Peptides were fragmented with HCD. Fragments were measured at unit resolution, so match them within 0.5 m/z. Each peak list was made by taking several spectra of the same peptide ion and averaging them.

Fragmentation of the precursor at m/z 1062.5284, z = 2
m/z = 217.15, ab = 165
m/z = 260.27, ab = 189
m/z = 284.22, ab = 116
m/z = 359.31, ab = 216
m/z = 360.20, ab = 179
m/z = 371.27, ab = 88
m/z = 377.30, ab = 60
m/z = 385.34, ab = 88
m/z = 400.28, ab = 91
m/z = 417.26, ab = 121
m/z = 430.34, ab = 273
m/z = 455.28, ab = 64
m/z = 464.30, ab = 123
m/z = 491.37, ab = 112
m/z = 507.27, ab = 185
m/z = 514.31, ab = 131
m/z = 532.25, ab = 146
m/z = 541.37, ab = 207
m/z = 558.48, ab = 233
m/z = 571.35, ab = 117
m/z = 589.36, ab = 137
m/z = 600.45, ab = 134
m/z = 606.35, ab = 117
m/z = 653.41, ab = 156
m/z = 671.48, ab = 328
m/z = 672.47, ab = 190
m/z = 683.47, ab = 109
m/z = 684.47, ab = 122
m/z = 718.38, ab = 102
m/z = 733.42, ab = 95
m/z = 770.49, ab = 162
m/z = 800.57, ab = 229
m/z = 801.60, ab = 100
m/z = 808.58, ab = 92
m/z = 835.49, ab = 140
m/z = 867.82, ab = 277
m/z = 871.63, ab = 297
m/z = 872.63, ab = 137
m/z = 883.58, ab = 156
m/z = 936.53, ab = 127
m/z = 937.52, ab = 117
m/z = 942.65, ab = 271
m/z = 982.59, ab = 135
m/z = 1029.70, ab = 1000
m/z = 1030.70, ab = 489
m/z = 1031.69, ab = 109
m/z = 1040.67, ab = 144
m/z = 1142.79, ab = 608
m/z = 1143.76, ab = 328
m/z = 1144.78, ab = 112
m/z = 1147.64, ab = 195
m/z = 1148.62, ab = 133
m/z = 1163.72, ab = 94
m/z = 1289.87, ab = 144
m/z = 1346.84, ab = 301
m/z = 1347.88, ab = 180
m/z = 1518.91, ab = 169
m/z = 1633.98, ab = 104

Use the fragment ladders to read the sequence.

The precursor m/z of 1062.5284 at charge 2+ translates to a neutral mass of 2123.042 Da.

The y ladder begins at 19.018 (water plus a proton) and is read from the C-terminus:
y2 260.27: +241.25 = maybe K/Q + L/I; order not shown
y3 359.31: +99.04 = V
y4 430.34: +71.03 = A
y5 558.48: +128.14 = K/Q
y6 671.48: +113.00 = L/I
y7 800.57: +129.09 = E
y8 871.63: +71.06 = A
y9 942.65: +71.02 = A
y10 1029.70: +87.05 = S
y11 1142.79: +113.09 = L/I
y12 1289.87: +147.08 = F
y13 1346.84: +56.97 = G
y15 1518.91: +172.07 = maybe A + T, or D + G; order not shown
y16 1633.98: +115.07 = D
From the last y ion to the whole peptide (MH+): 490.07 = an unresolved gap

The b-ion series, read from the N-terminus, with a start of 1.007 (one proton):
b 491.37: +490.36 = an unresolved gap
b 606.35: +114.98 = D
b 835.49: +229.14 = maybe D + N, or K/Q + T; order not shown
b 982.59: +147.10 = F

That gives [gap 490.36]D[gap 172.07]GFLSAAEL(K/Q)AV[gap 241.25]; these steps do not settle the rest. Any L could be I.

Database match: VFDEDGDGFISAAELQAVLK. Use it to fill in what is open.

490.36 Da is VFDE, whose residues add up to 490.206.
172.07 Da is GD, whose residues add up to 172.048.
241.25 Da is LK, whose residues add up to 241.179.
Whole peptide: calculated 2123.042 Da, measured 2123.042.

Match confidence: secure
Explained peaks: y2 (260.27), y3 (359.31), y4 (430.34), b4 (491.37), y5-NH3 (541.37), y5 (558.48), b5 (606.35), y6-H2O (653.41), y6 (671.48), y6+i (672.47), y7 (800.57), y7+i (801.60), b8 (835.49), y8 (871.63), y8+i (872.63), y9 (942.65), b9 (982.59), y10 (1029.70), y10+i (1030.70), y11 (1142.79), y11+i (1143.76), y12 (1289.87), y13 (1346.84), y13+i (1347.88), y15 (1518.91), y16 (1633.98)